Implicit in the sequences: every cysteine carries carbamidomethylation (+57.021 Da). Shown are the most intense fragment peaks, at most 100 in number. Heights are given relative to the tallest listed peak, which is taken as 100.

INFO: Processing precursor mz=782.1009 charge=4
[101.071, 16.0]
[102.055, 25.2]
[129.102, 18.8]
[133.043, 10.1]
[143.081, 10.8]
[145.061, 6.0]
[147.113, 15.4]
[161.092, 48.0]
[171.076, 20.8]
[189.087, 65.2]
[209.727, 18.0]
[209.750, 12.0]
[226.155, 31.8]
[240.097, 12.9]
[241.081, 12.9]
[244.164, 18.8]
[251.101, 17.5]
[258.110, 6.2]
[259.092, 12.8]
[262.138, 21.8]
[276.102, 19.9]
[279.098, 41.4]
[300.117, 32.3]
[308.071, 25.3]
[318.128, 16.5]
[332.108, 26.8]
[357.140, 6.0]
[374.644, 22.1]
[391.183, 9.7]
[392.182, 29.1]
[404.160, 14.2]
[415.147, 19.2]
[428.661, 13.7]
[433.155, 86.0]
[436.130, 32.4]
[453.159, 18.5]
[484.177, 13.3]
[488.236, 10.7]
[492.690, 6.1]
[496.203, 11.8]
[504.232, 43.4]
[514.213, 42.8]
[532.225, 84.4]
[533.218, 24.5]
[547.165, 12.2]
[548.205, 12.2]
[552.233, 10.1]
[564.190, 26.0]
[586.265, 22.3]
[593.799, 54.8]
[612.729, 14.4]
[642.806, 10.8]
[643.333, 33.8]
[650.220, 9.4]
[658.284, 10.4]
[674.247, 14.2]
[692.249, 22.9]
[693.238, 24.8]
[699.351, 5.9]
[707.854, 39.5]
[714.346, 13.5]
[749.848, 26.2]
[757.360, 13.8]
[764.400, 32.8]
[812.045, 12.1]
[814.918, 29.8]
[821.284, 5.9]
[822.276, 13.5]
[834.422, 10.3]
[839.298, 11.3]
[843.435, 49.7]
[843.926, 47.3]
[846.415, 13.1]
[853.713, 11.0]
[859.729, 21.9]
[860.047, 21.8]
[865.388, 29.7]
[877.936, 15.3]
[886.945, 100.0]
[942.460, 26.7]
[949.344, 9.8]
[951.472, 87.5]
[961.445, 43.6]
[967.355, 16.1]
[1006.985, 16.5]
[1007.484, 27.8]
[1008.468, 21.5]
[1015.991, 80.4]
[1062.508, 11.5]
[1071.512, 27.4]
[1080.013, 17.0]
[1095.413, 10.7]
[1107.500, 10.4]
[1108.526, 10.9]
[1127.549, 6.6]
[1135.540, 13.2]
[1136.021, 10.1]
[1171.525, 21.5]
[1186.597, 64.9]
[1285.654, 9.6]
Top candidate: TSEDVCM(ox)QQEESGTLEVPKPEESKEDK - confident, 99%
Mods: oxidation on M7; Molecular formula: C126H205N33O55S2; Backbone bonds with an ion: 20 of 26; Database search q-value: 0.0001; Observed mass: 3124.374 Da; Order taken from the database: T1-S2, P18-K19, P20-K24
Marked peaks: 101.071 -> immonium Q; 102.055 -> immonium E; 129.102 -> y(1)-H2O; 133.043 -> immonium C(cam); 145.061 -> int SG; 147.113 -> y(1); 161.092 -> a(2); 171.076 -> b(2)-H2O; 189.087 -> b(2); 226.155 -> int PK; 240.097 -> int QE-H2O; 241.081 -> int EE-H2O; 258.110 -> int QE; 259.092 -> int EE; 262.138 -> y(2); 276.102 -> int M(ox)Q; 300.117 -> b(3)-H2O; 308.071 -> int CM(ox); 318.128 -> b(3); 332.108 -> int SED; 391.183 -> y(3); 404.160 -> int M(ox)QQ; 415.147 -> b(4)-H2O; 433.155 -> b(4); 436.130 -> int CM(ox)Q; 504.232 -> a(5); 514.213 -> b(5)-H2O; 532.225 -> b(5); 564.190 -> int CM(ox)QQ; 593.799 -> y(10)^2; 643.333 -> y(11)^2; 674.247 -> b(6)-H2O; 692.249 -> b(6); 699.351 -> y(12)-NH3^2; 707.854 -> y(12)^2; 764.400 -> y(13)^2; 812.045 -> y(21)^3; 814.918 -> y(14)^2; 821.284 -> b(7)-H2O; 834.422 -> y(15)-H2O^2; 839.298 -> b(7); 843.435 -> y(15)^2; 865.388 -> y(22)^3; 877.936 -> y(16)-H2O^2; 886.945 -> y(16)^2; 942.460 -> y(17)-H2O^2; 949.344 -> b(8)-H2O; 951.472 -> y(17)^2; 961.445 -> y(8); 967.355 -> b(8); 1006.985 -> y(18)-H2O^2; 1007.484 -> y(18)-NH3^2; 1015.991 -> y(18)^2; 1071.512 -> y(9)-H2O; 1080.013 -> y(19)^2; 1095.413 -> b(9); 1135.540 -> y(20)-NH3^2; 1186.597 -> y(10); 1285.654 -> y(11)

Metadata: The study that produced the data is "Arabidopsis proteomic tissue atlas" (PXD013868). The specimen is from Arabidopsis thaliana. The sample: strain: Columbia-0; genotype: wild type. Digestion: trypsin. The fragmentation method was HCD, and the measurements were made on Q Exactive HF.